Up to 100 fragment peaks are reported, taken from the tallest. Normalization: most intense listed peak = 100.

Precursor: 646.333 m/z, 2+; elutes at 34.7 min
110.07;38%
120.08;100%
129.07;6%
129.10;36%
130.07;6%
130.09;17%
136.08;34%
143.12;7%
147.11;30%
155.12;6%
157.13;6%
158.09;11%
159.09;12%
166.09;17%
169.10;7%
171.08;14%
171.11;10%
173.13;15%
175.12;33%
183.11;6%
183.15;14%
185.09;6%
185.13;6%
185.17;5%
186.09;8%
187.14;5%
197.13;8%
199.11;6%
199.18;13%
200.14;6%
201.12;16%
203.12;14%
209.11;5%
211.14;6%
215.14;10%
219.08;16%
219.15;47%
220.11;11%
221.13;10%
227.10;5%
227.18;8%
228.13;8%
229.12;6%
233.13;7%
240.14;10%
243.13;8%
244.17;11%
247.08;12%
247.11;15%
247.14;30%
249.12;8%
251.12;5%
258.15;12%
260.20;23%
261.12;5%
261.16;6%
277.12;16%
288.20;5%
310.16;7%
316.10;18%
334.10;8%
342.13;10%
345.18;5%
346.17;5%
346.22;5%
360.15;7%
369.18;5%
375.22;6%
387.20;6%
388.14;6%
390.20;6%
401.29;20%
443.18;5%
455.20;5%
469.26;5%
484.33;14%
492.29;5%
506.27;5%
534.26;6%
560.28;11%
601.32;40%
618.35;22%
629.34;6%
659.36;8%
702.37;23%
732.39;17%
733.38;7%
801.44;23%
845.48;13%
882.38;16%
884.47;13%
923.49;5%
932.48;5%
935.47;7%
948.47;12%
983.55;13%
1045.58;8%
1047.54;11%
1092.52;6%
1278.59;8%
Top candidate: DMSLINPSSSLK, 0.99
Modified residues: none; Monoisotopic mass: 1290.6490 Da; Explained intensity: 22%; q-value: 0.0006; From protein: Thiosulfate sulfurtransferase/rhodanese-like domain-containing protein 2 (TSTD2, Q5T7W7); Protein positions: 27-38; Precursor neutral mass: 1290.651 Da; Residues whose order the peaks leave open: D1-M2, P7-S10
Assignments: 601.32 is y6-NH3, 129.10 is y1-H2O, 147.11 is y1, 260.20 is y2, 618.35 is y6, 316.10 is b3-H2O, 130.09 is y1-NH3, 732.39 is y7, 219.08 is a2, 845.48 is y8, 247.08 is b2, 560.28 is b5, 1045.58 is y10, 334.10 is b3

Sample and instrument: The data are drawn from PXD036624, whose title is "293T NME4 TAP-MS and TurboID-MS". The sample was taken from Homo sapiens. Recorded for this sample: strain: HEK293T; material: cells; treatment: bait: NME4. Protease: trypsin. Instrument and fragmentation method: Q Exactive HF, HCD.